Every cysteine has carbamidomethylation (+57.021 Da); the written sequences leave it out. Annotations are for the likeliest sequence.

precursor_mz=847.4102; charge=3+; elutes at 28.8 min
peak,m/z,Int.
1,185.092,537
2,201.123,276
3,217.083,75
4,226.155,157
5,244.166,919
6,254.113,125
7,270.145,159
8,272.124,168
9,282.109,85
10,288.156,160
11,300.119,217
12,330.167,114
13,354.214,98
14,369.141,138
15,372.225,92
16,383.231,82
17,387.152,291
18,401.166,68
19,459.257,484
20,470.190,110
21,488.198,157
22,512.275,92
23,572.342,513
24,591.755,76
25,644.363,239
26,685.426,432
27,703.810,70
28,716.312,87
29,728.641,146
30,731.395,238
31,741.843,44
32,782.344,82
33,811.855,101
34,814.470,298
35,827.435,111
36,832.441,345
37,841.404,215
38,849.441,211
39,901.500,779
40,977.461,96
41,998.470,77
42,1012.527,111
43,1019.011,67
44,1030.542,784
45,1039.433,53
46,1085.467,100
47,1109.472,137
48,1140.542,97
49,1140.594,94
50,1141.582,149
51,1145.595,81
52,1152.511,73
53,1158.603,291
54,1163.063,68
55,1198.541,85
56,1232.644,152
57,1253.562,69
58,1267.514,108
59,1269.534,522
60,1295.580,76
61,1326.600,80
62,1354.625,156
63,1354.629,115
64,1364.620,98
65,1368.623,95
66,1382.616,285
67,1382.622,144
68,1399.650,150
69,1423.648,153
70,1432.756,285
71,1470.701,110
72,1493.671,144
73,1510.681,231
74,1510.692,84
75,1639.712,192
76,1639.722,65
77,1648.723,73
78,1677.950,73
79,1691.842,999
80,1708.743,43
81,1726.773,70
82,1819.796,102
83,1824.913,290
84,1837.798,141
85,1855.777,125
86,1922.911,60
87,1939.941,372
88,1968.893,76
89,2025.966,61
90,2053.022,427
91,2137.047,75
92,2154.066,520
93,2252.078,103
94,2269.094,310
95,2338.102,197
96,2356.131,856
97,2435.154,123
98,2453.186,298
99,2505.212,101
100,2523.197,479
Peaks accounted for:
244.166: y2 +PK
372.225: y3 +Q
459.257: y4 +S
572.342: y5 +L
685.426: y6 +I
814.470: y7 +E
901.500: y8 +S
1030.542: y9 +E
1158.603: y10 +Q
1824.913: y16
1939.941: y17 +D
2053.022: y18 +L
2154.066: y19 +T
2269.094: y20 +D
2356.131: y21 +S
2453.186: y22 +P
185.092: b2 +SP
272.124: b3 +S
387.152: b4 +D
488.198: b5 +T
716.312: b7 +LD
1269.534: b12
1382.616: b13 +L
1510.681: b14 +Q
1639.722: b15 +E
1968.893: b18 +SEI
226.155: y2-18
354.214: y3-18
1012.527: y9-18
1140.594: y10-18
1141.582: y10-17
1922.911: y17-17
2137.047: y19-17
2252.078: y20-17
2338.102: y21-18
2435.154: y22-18
254.113: b3-18
369.141: b4-18
470.190: b5-18
1364.620: b13-18
811.855: b15-17^2
1708.743: b16-18
1837.798: b17-18
1354.625: a13
841.404: p-18^3
201.123: int LS
217.083: int DT
282.109: int PSD-18
300.119: int PSD
330.167: int DTL
401.166: int PSDT
Proposed peptide: SPSDTLDGRN[Ammonia-loss]ENLQESEILSQPK 35%; SPSDTLDGRNEN[Ammonia-loss]LQESEILSQPK 35%; anything else 30%
Neutral mass: 2539.209 Da

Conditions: The specimen is from Homo sapiens. Proteins were digested with trypsin. Instrument used: Q Exactive. Fragmentation used: HCD.